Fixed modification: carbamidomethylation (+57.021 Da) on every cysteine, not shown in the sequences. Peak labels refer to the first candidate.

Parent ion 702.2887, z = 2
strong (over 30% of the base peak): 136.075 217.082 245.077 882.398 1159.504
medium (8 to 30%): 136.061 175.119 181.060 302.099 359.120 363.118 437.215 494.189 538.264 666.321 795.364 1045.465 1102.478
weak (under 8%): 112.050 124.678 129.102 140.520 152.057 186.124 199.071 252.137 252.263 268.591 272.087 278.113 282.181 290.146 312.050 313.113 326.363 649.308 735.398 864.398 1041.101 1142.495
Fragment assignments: y1 (175.119), y2 (290.146), y3 (437.215), y4 (538.264), y5 (666.321), y6 (795.364), y7 (882.398), y8 (1045.465), y9 (1102.478), y10 (1159.504), b2 (245.077), b3 (302.099), b4 (359.120), a2 (217.082), GGY internal (278.113), imm Y (136.075)
Top hit: DEGGYSEQTFDR, 99%
Mods: none | Bonds covered: 10 of 11 | Neutral mass: 1402.563 Da | Order taken from the database: D1-E2

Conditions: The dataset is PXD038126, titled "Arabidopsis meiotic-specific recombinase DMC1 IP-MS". Sample source (organism): Arabidopsis thaliana. Conditions of this sample: treatment: anti-FLAG immunoprecipitation. Digestion was done with trypsin. Precursors were fragmented using HCD; instrument: Orbitrap Fusion Lumos.